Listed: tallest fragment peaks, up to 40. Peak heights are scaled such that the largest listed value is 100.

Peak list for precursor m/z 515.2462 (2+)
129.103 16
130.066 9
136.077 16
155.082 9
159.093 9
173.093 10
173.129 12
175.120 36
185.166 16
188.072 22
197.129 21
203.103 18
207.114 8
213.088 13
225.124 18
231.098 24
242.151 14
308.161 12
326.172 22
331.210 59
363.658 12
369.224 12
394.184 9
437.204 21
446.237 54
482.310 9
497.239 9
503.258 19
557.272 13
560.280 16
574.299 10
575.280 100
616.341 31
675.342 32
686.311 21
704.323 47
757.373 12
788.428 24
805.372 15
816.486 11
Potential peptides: {"(pyro)-QLTEEDGVR": 0.99}
Modifications: cyclisation to pyroglutamate on the N-terminus
Formula: C42H68N12O18
Calculated monoisotopic mass: 1028.4775 Da
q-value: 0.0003
Protein: Acetyl-CoA carboxylase 1 (Acaca, Q5SWU9)
Protein positions: 2276-2284
Taxon: Mus musculus
Precursor neutral mass: 1028.478 Da
Annotated peaks: y1 = 175.120, a2 = 197.129, int TE-CO = 203.103, b2-H2O = 207.114, int TE-H2O = 213.088, b2 = 225.124, int TE = 231.098, b3-H2O = 308.161, b3 = 326.172, y3 = 331.210, y7-H2O++ = 394.184, b4-H2O = 437.204, y4 = 446.237, y5-H2O = 557.272, y5 = 575.280, y6-H2O = 686.311, y6 = 704.323, y7 = 805.372

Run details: The biological source of the sample is Mus musculus. Experimental condition: strain: Neuro2A; material: cells; genotype: BioID-EML1 wild type; treatment: biotin; dose: 0.05 mM; extract: streptavidin pull-down of biotinylated proteins. Protease used: trypsin. Recorded with HCD fragmentation (instrument: Q Exactive).